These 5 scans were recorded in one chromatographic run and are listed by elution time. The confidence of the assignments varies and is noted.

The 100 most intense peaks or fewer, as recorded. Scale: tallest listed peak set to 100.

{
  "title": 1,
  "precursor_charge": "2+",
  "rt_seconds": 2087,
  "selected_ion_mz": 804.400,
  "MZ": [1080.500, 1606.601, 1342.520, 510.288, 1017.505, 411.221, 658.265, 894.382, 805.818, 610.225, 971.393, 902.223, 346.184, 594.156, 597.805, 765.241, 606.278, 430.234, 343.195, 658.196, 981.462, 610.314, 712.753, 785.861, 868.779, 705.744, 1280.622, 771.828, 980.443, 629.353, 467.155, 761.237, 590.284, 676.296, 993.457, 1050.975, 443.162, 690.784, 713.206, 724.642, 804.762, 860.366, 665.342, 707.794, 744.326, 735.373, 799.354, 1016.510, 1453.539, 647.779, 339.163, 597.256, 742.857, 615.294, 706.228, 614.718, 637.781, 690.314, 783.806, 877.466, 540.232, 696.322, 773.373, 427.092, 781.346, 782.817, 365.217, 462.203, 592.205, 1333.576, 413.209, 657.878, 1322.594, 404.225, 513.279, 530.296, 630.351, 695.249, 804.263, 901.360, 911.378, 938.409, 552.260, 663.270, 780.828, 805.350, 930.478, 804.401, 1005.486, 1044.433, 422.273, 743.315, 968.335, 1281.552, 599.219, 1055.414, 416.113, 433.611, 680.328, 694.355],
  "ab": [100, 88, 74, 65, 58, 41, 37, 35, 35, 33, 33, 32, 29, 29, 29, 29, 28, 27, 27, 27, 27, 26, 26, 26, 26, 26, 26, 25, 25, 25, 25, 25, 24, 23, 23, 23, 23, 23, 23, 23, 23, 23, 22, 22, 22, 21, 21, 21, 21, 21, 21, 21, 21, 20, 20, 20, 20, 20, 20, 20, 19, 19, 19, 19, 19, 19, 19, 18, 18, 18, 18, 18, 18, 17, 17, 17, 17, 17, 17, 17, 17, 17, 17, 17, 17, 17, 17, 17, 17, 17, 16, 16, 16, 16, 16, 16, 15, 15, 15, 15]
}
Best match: VVETVTGEEIM(+15.99)TQR [0.90]
Calculated mass: 1606.7872 Da; Bond coverage: 5 of 13; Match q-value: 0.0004; Order not fixed by the main ion series: V1-E3, G7-M11, T12-R14
Explained peaks: 404.23 -> y3; 411.22 -> b4-H2O; 510.29 -> b5-H2O; 590.28 -> y10 2+; 629.35 -> b6; 630.35 -> b6 isotope; 696.32 -> y12-H2O 2+; 804.40 -> precursor 2+; 1080.50 -> y9; 1280.62 -> y11

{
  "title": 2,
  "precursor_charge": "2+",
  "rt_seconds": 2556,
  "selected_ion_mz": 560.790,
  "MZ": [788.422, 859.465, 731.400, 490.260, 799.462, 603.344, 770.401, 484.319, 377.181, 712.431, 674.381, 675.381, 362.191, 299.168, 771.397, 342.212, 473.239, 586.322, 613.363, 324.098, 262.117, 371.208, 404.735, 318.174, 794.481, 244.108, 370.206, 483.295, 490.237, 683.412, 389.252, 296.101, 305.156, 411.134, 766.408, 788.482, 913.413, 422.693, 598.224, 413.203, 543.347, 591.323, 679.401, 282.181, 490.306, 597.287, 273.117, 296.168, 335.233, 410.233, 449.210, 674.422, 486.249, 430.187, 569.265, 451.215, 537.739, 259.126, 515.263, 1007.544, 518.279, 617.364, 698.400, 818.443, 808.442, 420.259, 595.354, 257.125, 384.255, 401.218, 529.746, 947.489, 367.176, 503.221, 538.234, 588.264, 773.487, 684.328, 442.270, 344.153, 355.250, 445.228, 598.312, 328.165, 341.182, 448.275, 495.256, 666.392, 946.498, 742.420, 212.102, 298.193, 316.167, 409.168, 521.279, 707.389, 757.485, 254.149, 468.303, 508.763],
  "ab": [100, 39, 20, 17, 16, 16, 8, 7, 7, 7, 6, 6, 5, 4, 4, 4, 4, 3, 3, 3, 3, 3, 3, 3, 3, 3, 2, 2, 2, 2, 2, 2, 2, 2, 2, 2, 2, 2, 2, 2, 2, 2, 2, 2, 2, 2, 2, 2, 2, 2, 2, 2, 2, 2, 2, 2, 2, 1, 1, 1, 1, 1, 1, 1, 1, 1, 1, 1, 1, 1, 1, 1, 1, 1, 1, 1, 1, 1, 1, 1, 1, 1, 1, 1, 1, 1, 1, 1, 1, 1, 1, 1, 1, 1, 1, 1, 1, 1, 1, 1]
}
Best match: GGFAGGALISDR [0.99]
Calculated mass: 1119.5673 Da; Bond coverage: 7 of 11; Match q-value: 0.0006; Order not fixed by the main ion series: G1-F3, S10-R12
Explained peaks: 244.11 -> b3-H2O; 257.13 -> int. AGGA; 262.12 -> b3; 273.12 -> y2-NH3; 299.17 -> int. GGAL; 377.18 -> y3; 473.24 -> y4-NH3; 490.26 -> y4; 495.26 -> y10-NH3 2+; 586.32 -> y5-NH3; 603.34 -> y5; 674.38 -> y6; 731.40 -> y7; 770.40 -> y8-H2O; 788.42 -> y8; 859.47 -> y9
Probably co-isolated: C(+57.02)YSVEPVLR, 2+, precursor 561.78. Ions: 324.10 -> b2; 411.13 -> b3; 484.32 -> y4; 613.36 -> y5; 712.43 -> y6; 799.46 -> y7

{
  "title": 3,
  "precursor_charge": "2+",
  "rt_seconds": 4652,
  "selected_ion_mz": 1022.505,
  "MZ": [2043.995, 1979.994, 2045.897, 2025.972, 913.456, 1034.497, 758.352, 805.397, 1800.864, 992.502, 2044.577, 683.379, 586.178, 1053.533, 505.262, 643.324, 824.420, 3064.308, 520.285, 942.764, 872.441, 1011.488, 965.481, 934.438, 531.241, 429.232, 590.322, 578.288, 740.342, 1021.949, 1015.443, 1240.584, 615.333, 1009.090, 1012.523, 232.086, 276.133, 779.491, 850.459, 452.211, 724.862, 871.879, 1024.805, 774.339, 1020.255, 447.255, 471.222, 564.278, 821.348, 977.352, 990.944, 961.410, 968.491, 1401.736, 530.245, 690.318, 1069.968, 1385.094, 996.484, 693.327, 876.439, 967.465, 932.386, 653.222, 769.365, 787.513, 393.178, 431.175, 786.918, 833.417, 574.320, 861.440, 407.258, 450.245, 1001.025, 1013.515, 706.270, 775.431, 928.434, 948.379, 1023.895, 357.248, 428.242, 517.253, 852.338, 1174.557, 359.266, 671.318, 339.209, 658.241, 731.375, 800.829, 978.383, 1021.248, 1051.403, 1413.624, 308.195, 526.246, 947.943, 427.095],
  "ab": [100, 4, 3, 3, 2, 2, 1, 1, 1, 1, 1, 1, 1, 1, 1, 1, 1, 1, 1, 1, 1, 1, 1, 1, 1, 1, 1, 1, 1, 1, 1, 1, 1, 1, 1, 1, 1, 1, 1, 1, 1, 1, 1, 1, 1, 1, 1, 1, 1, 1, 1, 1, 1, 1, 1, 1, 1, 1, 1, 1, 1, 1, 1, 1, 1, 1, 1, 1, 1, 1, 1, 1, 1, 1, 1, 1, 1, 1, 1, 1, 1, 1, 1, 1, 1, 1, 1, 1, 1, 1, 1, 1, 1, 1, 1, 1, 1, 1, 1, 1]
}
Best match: DKLTSM(+15.99)IADSAASFAGSLSR [0.60]
Explained peaks: 339.21 -> b3-H2O; 531.24 -> b10-NH3 2+; 590.32 -> y6; 805.40 -> b7; 824.42 -> y8; 876.44 -> b8; 1053.53 -> y11; 1800.86 -> y18; 2044.00 -> precursor

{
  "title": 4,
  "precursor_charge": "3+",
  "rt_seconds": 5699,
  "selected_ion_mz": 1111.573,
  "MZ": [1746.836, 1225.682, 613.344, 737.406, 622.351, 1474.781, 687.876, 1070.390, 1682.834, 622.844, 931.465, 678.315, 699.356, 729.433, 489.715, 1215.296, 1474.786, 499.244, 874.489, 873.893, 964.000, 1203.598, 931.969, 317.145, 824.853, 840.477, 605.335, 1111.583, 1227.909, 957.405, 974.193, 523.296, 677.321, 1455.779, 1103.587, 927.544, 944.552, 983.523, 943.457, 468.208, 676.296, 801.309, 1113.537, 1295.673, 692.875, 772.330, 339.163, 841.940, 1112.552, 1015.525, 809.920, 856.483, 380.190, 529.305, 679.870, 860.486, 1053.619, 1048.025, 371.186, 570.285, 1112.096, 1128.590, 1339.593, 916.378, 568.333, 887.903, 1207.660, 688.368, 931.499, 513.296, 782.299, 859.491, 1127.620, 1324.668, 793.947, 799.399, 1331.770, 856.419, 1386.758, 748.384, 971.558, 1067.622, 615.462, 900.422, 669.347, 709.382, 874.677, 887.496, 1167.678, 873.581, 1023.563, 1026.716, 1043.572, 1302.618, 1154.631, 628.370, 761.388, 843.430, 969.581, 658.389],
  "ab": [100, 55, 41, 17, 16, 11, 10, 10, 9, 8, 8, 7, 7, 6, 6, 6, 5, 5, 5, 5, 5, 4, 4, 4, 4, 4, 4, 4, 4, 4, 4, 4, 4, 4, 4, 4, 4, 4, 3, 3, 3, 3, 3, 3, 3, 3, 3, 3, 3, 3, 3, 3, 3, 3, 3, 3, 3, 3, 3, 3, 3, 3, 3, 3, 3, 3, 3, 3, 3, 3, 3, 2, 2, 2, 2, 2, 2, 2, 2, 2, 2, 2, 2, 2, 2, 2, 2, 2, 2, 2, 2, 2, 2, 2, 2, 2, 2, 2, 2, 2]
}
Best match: TSGATVAVTAIATVMVLPPGAAPVQLSSM(+15.99)TM(+15.99)EAK [0.60]
Explained peaks: 317.15 -> b4; 570.29 -> b7-H2O; 677.32 -> y12 2+; 678.32 -> y6-CH4SO; 916.38 -> y8; 1043.57 -> b12; 1225.68 -> b14-H2O; 1455.78 -> b16-H2O; 1682.83 -> y17-CH4SO; 1746.84 -> y17

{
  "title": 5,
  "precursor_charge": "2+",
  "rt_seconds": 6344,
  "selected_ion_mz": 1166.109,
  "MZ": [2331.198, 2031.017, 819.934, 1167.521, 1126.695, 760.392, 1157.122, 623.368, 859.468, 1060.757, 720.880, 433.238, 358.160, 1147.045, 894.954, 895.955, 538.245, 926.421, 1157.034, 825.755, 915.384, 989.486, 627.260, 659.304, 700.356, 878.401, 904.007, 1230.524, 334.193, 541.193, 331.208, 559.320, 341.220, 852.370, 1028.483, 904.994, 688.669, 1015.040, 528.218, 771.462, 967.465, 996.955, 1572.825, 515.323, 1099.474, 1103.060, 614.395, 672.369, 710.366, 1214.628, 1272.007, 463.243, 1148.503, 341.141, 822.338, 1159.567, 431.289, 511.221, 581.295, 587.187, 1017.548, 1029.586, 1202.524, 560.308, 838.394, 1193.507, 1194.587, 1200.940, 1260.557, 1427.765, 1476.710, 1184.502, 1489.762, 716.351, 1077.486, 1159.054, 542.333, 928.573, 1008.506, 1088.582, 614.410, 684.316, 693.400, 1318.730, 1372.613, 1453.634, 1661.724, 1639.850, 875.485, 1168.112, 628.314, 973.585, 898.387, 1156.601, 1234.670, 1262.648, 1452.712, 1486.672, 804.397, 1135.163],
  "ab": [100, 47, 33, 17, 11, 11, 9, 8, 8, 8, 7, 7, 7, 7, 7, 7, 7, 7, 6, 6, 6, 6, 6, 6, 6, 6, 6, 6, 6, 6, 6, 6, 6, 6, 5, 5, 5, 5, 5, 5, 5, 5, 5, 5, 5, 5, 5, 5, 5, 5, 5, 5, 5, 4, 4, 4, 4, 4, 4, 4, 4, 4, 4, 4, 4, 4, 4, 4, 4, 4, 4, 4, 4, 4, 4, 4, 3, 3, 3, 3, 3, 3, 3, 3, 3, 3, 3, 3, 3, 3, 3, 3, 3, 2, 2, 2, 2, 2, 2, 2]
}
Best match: AFIEVNEEGSEVVAATAVVAIGR [0.60]
Explained peaks: 515.32 -> y5; 560.31 -> b5; 614.40 -> y6; 928.57 -> y10; 1126.70 -> y12; 1157.12 -> precursor-H2O 2+; 1639.85 -> y17-H2O

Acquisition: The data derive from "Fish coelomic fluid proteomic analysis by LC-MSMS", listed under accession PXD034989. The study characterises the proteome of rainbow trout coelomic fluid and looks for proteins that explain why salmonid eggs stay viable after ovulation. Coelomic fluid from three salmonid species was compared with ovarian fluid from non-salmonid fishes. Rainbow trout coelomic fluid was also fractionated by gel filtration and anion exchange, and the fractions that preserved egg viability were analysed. Cleavage enzyme: trypsin. Measurements were performed with timsTOF Pro as the instrument.